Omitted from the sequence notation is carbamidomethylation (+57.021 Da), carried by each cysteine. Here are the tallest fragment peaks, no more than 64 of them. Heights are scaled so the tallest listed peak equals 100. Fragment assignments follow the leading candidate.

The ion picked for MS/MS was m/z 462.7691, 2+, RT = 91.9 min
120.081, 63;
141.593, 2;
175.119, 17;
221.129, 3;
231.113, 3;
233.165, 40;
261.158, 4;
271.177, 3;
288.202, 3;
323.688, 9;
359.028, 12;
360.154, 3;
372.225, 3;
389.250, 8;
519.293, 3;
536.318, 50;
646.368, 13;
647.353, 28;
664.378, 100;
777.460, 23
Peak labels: {"175.119": "y1", "288.202": "y2", "389.250": "y3", "536.318": "y4", "664.378": "y5", "777.460": "y6", "261.158": "b2", "271.177": "y2-NH3", "372.225": "y3-NH3", "519.293": "y4-NH3", "646.368": "y5-H2O", "647.353": "y5-NH3", "323.688": "y5-H2O++", "233.165": "a2", "120.081": "imm. F"}
Best hit: FLQFTLR
Reliability: 0.99
Alternatives: -
Mods: none; Formula: C45H69N11O10; Calculated mass: 923.5229 Da; Share of listed intensity explained: 94%; Bond coverage: 6 of 6; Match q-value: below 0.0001; From protein: Reelin (RELN, P78509); Protein positions: 769-775; Neutral mass: 923.524 Da; Order not shown by the fragments: none

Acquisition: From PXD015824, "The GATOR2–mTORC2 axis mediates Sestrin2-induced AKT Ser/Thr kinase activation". This one is from Homo sapiens. Recorded for this sample: strain: HepG2; material: cell lysate; extract: anti-Flag pull-down; time: 24 h after adenovirus. Protein digestion was performed with trypsin. Note that the data were acquired on Orbitrap Fusion with HCD fragmentation.